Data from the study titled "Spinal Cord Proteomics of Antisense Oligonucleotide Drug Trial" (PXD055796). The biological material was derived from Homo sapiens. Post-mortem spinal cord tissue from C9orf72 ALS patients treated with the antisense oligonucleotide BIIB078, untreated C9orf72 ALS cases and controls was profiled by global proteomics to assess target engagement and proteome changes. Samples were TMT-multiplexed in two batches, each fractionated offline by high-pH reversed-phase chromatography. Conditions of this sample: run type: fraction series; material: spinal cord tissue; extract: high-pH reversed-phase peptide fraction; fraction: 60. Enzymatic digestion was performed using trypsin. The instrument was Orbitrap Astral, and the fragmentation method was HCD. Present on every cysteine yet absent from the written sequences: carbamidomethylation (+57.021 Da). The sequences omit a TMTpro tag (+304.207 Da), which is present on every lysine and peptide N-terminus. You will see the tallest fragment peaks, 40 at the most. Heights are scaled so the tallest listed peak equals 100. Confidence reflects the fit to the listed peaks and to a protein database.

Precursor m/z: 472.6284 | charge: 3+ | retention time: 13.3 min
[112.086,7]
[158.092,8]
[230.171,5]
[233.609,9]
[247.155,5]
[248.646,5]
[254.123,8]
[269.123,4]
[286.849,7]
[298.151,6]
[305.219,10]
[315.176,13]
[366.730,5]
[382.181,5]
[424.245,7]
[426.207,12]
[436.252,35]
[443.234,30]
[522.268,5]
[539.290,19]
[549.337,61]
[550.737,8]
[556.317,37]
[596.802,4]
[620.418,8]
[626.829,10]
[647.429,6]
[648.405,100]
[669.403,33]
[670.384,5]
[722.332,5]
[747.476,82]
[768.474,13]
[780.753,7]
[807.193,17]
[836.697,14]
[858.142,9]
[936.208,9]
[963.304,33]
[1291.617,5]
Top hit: MLVVLLQGT[-18.0106]R (probable, 85%); anything else (outside chance, 15%)
Calculated mass: 1414.8655 Da; Error: -1.5 ppm; Share of listed intensity explained: 69%; Order taken from the database: G8-R10
Explained peaks:
  648.41 b3
  747.48 b4
  549.34 b2
  556.32 y5
  436.25 b1
  669.40 y6
  443.23 y4
  539.29 y5-NH3
  315.18 y3
  768.47 y7
  426.21 y4-NH3
  158.09 y3++
  112.09 imm(R-NH3)
  298.15 y3-NH3
  269.12 int(QGT[-18.0106])